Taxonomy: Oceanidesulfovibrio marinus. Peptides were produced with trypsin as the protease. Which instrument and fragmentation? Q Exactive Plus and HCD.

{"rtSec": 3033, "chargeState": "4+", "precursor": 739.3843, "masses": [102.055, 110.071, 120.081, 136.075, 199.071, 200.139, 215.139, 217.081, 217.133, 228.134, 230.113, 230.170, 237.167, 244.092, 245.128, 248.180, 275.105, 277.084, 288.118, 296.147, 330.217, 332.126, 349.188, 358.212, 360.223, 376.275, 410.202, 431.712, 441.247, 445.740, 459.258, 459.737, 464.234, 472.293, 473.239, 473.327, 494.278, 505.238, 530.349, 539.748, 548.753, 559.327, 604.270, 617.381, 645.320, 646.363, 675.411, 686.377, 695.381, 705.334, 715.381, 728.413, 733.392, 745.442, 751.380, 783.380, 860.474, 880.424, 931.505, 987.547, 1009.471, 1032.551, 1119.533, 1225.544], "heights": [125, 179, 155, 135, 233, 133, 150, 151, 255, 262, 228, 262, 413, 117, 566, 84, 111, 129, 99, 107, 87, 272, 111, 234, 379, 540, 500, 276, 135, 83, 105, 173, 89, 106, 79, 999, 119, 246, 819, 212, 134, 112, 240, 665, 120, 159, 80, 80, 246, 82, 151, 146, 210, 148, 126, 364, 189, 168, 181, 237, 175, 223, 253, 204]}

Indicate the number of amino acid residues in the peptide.
23 residues.

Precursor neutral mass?
Take the m/z, subtract 1.00728, multiply what remains by 4, and you get 2953.508 Da.

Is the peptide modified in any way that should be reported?
Yes. On the peptide: a TMT 6/10/11-plex tag on the N-terminus, oxidation on M6 and a TMT 6/10/11-plex tag on K23.

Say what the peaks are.
- 376.275: y1
- 473.327: y2
- 237.167: y2^2
- 530.349: y3
- 617.381: y4
- 745.442: y5
- 860.474: y6
- 931.505: y7
- 1032.551: y8
- 695.381: y11^2
- 472.293: b2
- 559.327: b3
- 646.363: b4
- 733.392: b5
- 880.424: b6
- 1009.471: b7
- 1225.544: b9
- 728.413: y5-NH3
- 686.377: y11-H2O^2
- 715.381: b5-H2O
- 199.071: internal-ES-H2O
- 200.139: internal-IN-CO
- 215.139: internal-IT
- 217.081: internal-ES
- 217.133: internal-PF-CO
- 228.134: internal-IN
- 244.092: internal-DQ
- 245.128: internal-PF
- 277.084: internal-M[+15.9949]E
- 288.118: internal-TAD
- 358.212: internal-LPF
- 459.258: internal-PFIT
- 645.320: internal-PFITAD
- 102.055: imm E
- 120.081: imm F
- 230.170: intact tag

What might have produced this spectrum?
[+229.1629]-ELSSSM[+15.9949]ESEINLPFITADQSGPK[+229.1629]
How sure: 0.99

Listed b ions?
b2, b3, b4, b5, b6, b7 and b9.

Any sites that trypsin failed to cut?
Missed cleavages: none.

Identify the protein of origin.
Chaperone protein DnaK (dnaK, A0A6P1ZEN0), residues 266 to 288.